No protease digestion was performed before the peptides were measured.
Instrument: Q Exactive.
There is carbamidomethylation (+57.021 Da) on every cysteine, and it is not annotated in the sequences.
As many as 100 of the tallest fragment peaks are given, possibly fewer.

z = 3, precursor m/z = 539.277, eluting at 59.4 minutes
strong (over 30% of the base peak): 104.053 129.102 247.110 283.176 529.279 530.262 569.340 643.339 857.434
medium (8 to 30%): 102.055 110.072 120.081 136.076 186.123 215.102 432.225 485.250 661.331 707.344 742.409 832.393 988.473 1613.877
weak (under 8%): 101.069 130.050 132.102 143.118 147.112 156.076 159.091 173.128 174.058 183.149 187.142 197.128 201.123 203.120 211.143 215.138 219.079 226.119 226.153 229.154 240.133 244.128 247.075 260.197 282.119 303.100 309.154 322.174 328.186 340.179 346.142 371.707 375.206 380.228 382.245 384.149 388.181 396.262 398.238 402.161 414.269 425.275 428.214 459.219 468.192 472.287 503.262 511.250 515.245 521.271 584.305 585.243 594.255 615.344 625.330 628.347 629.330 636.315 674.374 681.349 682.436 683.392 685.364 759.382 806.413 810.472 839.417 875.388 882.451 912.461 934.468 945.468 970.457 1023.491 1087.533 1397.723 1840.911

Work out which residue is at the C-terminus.
Methionine, M.

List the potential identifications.
KSGDAAIVDMVPGKPM (high)

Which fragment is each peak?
[(104.053, "imm. M"), (186.123, "internal GK"), (197.128, "internal VP"), (215.102, "internal VD"), (219.079, "internal DM-CO"), (226.153, "internal KP"), (247.075, "internal DM"), (247.110, "y(2)"), (283.176, "internal PGK"), (322.174, "b(7)^2"), (328.186, "internal IVD"), (346.142, "internal VDM"), (371.707, "b(8)^2"), (375.206, "y(3)"), (380.228, "internal PGKP"), (382.245, "internal VPGK"), (388.181, "b(4)"), (432.225, "y(4)"), (459.219, "b(5)"), (529.279, "y(5)"), (530.262, "b(6)"), (615.344, "a(7)"), (625.330, "b(7)-H2O"), (628.347, "y(6)"), (643.339, "b(7)"), (685.364, "b(14)^2"), (742.409, "b(8)"), (759.382, "y(7)"), (839.417, "b(9)-H2O"), (857.434, "b(9)"), (970.457, "b(10)-H2O"), (988.473, "b(10)"), (1087.533, "b(11)")]

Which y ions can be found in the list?
y2, y3, y4, y5, y6 and y7.

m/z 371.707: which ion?
m/z 371.707 is assigned as b(8)^2, that is, the first 8 residues (KSGDAAIV), charge 2+.

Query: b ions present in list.
b4, b5, b6, b7, b8, b9, b10, b11 and b14.